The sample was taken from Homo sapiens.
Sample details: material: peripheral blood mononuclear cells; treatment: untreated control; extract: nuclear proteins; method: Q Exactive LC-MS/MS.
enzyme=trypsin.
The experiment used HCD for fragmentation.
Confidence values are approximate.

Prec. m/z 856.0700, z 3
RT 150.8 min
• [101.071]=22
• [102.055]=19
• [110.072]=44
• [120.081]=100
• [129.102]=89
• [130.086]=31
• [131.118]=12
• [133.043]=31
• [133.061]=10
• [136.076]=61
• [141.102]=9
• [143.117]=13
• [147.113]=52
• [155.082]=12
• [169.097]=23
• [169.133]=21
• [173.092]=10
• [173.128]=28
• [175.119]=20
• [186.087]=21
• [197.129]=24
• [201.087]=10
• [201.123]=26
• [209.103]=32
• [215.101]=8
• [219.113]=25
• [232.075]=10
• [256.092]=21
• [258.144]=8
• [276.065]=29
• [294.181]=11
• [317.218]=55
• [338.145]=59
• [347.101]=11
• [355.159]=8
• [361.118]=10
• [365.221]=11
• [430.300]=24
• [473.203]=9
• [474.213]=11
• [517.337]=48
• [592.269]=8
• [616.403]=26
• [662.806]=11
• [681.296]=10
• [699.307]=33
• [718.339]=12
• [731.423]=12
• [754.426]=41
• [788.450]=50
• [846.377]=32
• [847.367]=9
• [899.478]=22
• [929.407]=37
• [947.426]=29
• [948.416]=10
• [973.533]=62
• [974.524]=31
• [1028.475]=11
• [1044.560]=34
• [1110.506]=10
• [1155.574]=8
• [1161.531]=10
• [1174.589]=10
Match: AHEPTYFTVDC[Carbamidomethyl]AEAGQGDVSIGIK at M+1 (strong)
Mods: carbamidomethylation on C11; Elemental formula: C111H169N29O39S; From protein: Filamin-A (FLNA, P21333); Protein positions: 786-809; Neutral mass: 2565.188 Da (M+1 peak)
Peak identities: 120.081 is imm(F) | 129.102 is y1-H2O+ | 973.533 is y10+ | 136.076 is imm(Y) | 338.145 is b3+ | 317.218 is y3+ | 147.113 is y1+ | 788.450 is y8+ | 517.337 is y5+ | 110.072 is imm(H) | 929.407 is b8-H2O+ | 1044.560 is y11+ | 699.307 is b6+ | 209.103 is b2+ | 846.377 is b7+ | 133.043 is imm(C(cam)) | 130.086 is y1-NH3+ | 276.065 is DC[Carbamidomethyl] internal | 947.426 is b8+ | 173.128 is TV-CO internal | 201.123 is TV internal | 616.403 is y6+ | 430.300 is y4+ | 101.071 is imm(Q) | 899.478 is y9-NH3+ | 186.087 is GQ internal | 102.055 is imm(E) | 731.423 is y7+ | 474.213 is b8++ | 1028.475 is b9-H2O+ | 347.101 is DC[Carbamidomethyl]A internal | 1161.531 is b10+ | 232.075 is C[Carbamidomethyl]A internal | 681.296 is b6-H2O+ | 173.092 is AE-CO internal | 201.087 is AE internal | 361.118 is C[Carbamidomethyl]AE internal | 215.101 is VD internal | 258.144 is SIG internal